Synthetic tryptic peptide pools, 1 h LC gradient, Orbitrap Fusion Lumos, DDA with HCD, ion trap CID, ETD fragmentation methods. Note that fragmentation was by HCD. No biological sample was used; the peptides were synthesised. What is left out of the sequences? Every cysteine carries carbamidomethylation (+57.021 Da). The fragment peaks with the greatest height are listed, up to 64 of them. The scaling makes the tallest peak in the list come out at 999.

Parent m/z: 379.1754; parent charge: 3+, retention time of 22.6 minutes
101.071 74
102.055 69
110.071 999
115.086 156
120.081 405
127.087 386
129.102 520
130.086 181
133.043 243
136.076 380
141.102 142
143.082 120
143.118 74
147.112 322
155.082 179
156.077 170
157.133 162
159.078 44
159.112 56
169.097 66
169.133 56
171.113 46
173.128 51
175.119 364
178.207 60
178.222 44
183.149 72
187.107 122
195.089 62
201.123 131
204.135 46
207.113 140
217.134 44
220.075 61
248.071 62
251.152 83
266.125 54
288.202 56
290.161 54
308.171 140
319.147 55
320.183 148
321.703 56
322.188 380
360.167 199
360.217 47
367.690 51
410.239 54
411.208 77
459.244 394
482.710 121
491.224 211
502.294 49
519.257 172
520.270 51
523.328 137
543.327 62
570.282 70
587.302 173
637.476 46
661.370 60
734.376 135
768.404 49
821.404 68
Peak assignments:
* 101.071 = immonium Q
* 110.071 = immonium H
* 120.081 = immonium F
* 127.087 = a2
* 133.043 = immonium C(cam)
* 155.082 = b2
* 175.119 = y1
* 220.075 = int. CS-CO
* 248.071 = int. CS
* 266.125 = int. QH
* 322.188 = y2
* 360.167 = y8(3+)
* 367.690 = y5(2+)
* 411.208 = y6(2+)
* 459.244 = y3
* 482.710 = y7-NH3(2+)
* 491.224 = y7(2+)
* 570.282 = y4-NH3
* 587.302 = y4
* 734.376 = y5
* 821.404 = y6
Leading candidate: GPCSFQHFR [0.99]
Monoisotopic mass: 1134.5029 Da; Mass error: +1.3 ppm; Intensity explained: 50%; Residues whose order the peaks leave open: none